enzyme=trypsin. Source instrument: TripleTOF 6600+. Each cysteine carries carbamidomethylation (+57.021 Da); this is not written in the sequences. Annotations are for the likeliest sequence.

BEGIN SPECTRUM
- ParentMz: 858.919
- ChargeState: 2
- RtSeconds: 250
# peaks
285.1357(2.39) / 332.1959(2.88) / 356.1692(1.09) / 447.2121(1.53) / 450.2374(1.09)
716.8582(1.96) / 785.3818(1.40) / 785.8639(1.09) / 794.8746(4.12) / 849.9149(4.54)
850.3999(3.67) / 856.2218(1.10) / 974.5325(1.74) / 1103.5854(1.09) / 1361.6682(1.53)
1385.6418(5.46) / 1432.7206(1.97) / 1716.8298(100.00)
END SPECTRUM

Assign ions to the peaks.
{"prec": 1716.83, "b12": 1385.64, "prec-H2O 2+": 849.91, "prec-NH3 2+": 850.40, "y3": 332.20, "b2": 285.14, "y13": 1432.72, "y13 2+": 716.86, "y9": 974.53, "y4": 447.21, "y12": 1361.67, "y14 2+": 785.38, "b14 2+": 785.86, "y10": 1103.59, "b3": 356.17}

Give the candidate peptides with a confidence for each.
FHAEEEGSRKVDGQK
Probability: 0.99
Alternative assignments: none in contention